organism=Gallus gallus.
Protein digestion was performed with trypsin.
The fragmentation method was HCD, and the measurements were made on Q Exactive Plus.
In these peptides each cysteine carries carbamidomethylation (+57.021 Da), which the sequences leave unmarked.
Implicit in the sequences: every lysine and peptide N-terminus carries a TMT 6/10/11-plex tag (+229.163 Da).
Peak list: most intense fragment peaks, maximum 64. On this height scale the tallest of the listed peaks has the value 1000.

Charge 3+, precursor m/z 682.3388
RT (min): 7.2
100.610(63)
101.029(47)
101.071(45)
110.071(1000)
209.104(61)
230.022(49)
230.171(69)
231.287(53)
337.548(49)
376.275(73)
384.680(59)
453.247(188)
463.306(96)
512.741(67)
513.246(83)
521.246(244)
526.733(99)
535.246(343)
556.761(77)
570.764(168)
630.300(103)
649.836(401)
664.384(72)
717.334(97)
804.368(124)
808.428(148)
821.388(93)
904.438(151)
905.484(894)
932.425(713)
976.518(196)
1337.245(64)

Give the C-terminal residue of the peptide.
K, that is, lysine.

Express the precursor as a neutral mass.
The neutral mass is 2043.995 Da, from (m/z − 1.00728) × 3.

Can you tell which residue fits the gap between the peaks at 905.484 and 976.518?
Gap 71.034: alanine (A), residue mass 71.037.

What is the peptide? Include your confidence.
DGGGGGSSQHAPGSSNSK
Match confidence: 99%
Lower-ranked matches: none close

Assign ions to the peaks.
mz,ion
101.071,imm Q
110.071,imm H
209.104,internal-HA
230.171,tag ion
376.275,y_1
453.247,y_7 2+
463.306,y_2
526.733,b_10-NH3 2+
535.246,b_10 2+
570.764,b_11 2+
630.300,b_6
664.384,y_4
717.334,b_7
804.368,b_8
808.428,y_6
905.484,y_7
932.425,b_9
976.518,y_8

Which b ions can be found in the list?
b6, b7, b8, b9, b10 and b11.

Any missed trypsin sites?
No missed sites.

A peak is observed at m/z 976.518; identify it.
The peak at m/z 976.518 comes from y_8, that is, the last 8 residues (APGSSNSK), charge 1+.

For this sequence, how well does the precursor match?
Since the calculated m/z is 682.3398, the error works out to -1.5 ppm.